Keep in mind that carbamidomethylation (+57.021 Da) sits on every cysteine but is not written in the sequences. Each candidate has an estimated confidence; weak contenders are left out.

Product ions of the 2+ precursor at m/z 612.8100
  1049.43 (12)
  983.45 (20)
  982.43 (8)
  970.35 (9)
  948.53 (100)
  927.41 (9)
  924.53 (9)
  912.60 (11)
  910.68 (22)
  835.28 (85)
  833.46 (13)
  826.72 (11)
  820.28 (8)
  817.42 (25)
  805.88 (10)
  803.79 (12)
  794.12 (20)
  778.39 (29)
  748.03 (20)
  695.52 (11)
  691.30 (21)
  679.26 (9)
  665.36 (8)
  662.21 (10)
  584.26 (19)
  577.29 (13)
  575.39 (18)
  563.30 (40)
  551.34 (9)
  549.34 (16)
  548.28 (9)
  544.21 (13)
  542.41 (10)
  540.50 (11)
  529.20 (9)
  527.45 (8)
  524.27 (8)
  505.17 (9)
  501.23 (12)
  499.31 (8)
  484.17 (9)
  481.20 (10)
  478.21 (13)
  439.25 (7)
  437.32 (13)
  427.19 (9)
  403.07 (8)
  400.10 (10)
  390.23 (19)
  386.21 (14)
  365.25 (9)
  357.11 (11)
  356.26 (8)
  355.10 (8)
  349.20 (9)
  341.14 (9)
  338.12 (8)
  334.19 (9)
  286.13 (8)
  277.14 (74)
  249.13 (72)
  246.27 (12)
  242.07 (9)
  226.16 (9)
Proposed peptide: YLLGSQGNNMK, almost certain, 99%
Molecular formula: C52H85N15O17S
Calculated monoisotopic mass: 1223.5969 Da
Backbone bonds with an ion: 6 of 10
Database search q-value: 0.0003
Protein match: ATP-dependent RNA helicase (CGC20_32725, A0A3S5H7H8)
Protein positions: 195-205
Protein's organism: Leishmania donovani
Neutral mass: 1223.605 Da
Labelled peaks: 249.13: a2; 277.14: b2; 390.23: b3; 563.30: y5; 691.30: y6; 778.39: y7; 817.42: y8-H2O; 833.46: b8; 835.28: y8; 948.53: y9

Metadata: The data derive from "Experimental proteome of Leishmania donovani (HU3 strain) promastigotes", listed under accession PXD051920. Species: Leishmania donovani. Conditions of this sample: strain: HU3; material: promastigote cells; time: mid-logarithmic growth phase; medium: RPMI with 10% fetal bovine serum and hemin. Digested with trypsin. Spectra were acquired on LTQ Orbitrap Velos. MS2 resolution: low (0.5 m/z tolerance).